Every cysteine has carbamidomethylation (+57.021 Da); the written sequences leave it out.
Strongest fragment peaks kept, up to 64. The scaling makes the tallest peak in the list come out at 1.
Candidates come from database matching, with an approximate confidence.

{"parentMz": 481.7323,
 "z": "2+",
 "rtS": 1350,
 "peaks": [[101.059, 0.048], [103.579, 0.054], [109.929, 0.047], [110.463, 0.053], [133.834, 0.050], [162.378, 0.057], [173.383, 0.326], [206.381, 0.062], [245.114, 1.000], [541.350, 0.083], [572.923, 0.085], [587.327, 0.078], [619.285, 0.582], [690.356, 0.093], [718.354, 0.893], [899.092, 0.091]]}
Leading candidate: AFRDEVPE - about even, 55%
Measured neutral mass: 961.450 Da
Peak assignments: y2 245.114, b5 619.285, a6 690.356, b6 718.354

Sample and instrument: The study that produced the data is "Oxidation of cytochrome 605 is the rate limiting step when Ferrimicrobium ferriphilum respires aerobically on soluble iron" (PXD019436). The sample was taken from Ferrimicrobium acidiphilum DSM 19497. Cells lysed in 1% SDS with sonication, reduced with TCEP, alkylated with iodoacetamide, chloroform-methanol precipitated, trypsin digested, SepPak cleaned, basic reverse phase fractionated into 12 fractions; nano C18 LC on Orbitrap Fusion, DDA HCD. Experimental condition: strain: DSM 19497; material: cells. Digestion enzyme: trypsin. Acquired on Orbitrap Fusion with HCD.